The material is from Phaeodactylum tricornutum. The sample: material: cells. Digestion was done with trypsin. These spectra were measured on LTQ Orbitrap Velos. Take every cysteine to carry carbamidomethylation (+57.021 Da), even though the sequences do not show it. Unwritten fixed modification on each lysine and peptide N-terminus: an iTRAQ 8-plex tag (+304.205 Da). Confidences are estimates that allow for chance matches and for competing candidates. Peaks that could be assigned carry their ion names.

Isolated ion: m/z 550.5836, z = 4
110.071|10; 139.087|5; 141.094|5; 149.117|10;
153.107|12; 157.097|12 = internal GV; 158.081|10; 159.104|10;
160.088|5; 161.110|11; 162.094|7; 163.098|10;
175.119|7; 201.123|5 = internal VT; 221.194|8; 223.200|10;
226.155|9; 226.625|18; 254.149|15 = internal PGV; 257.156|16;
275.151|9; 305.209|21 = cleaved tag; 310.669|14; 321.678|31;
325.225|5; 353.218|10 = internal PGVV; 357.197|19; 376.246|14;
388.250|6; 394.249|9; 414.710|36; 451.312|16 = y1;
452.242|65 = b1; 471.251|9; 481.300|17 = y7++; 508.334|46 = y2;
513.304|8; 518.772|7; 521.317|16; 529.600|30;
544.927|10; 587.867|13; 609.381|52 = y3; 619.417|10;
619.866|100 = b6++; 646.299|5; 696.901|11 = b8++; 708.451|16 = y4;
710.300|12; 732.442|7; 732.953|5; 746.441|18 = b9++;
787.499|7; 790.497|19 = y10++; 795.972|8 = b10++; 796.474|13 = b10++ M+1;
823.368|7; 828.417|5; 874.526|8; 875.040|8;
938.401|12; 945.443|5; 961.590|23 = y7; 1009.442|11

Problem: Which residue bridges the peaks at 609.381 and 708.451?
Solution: Difference 99.070, in line with valine (V) (residue mass 99.068).

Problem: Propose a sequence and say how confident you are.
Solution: M(ox)PASVKPGVVTGK - 99%

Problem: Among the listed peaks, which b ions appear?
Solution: b1, b6, b8, b9 and b10.